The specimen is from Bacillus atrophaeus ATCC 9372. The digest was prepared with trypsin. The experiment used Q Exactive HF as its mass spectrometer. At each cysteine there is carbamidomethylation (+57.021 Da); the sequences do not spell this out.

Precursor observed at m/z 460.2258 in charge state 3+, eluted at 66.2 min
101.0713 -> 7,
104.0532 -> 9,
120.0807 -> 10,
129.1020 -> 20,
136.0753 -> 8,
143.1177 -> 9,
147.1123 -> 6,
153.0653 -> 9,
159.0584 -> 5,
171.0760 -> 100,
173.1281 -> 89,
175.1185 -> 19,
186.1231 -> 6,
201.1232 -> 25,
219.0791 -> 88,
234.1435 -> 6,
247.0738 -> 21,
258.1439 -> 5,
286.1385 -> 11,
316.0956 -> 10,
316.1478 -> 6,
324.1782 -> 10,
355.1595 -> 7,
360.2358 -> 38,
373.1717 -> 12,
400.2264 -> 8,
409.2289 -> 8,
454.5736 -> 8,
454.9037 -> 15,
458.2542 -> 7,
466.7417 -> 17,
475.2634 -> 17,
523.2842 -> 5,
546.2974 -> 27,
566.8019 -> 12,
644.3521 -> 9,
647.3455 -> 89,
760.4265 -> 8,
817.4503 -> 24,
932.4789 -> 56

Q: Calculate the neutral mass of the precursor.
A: 1377.656 Da = 3 × (m/z − 1.00728).

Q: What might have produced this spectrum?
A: DMSIDGITADGKR
Estimated probability: 99%

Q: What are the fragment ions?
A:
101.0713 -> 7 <?>,
104.0532 -> 9 <Imm-M>,
120.0807 -> 10 <?>,
129.1020 -> 20 <?>,
136.0753 -> 8 <?>,
143.1177 -> 9 <?>,
147.1123 -> 6 <?>,
153.0653 -> 9 <?>,
159.0584 -> 5 <?>,
171.0760 -> 100 <?>,
173.1281 -> 89 <int(SI-CO)>,
175.1185 -> 19 <y1>,
186.1231 -> 6 <int(GK)>,
201.1232 -> 25 <int(SI)>,
219.0791 -> 88 <a2>,
234.1435 -> 6 <?>,
247.0738 -> 21 <b2>,
258.1439 -> 5 <?>,
286.1385 -> 11 <int(IDG)>,
316.0956 -> 10 <b3-H2O>,
316.1478 -> 6 <int(SID)>,
324.1782 -> 10 <y6 2+>,
355.1595 -> 7 <?>,
360.2358 -> 38 <y3>,
373.1717 -> 12 <int(SIDG)>,
400.2264 -> 8 <y8-H2O 2+>,
409.2289 -> 8 <y8 2+>,
454.5736 -> 8 <?>,
454.9037 -> 15 <?>,
458.2542 -> 7 <?>,
466.7417 -> 17 <y9 2+>,
475.2634 -> 17 <y4>,
523.2842 -> 5 <y10 2+>,
546.2974 -> 27 <y5>,
566.8019 -> 12 <y11 2+>,
644.3521 -> 9 <?>,
647.3455 -> 89 <y6>,
760.4265 -> 8 <y7>,
817.4503 -> 24 <y8>,
932.4789 -> 56 <y9>

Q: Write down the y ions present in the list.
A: y1, y3, y4, y5, y6, y7, y8, y9, y10 and y11.